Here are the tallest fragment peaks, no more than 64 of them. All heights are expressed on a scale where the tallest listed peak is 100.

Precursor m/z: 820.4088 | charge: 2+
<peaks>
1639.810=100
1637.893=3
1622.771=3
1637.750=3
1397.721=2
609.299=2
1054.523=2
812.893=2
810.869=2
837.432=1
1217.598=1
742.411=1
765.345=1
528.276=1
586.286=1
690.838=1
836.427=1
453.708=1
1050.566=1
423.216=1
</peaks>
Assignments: 1639.810 -> p; 1397.721 -> y10; 609.299 -> b9++; 1054.523 -> b8; 1217.598 -> b9; 586.286 -> y4; 690.838 -> y10-NH3++; 836.427 -> y6; 1050.566 -> y7; 423.216 -> y3
ID: NQEAFK(hib)HLYFEK
Assignment confidence: 0.40
Alternative assignments: something unlisted, probability 0.60

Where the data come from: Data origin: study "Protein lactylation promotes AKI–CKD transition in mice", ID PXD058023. The biological material was derived from Mus musculus. Conditions of this sample: material: kidney. Cleaved with trypsin. Measured on timsTOF Pro. Fragment m/z values are singly charged equivalents where a charge could be assigned, and as recorded otherwise.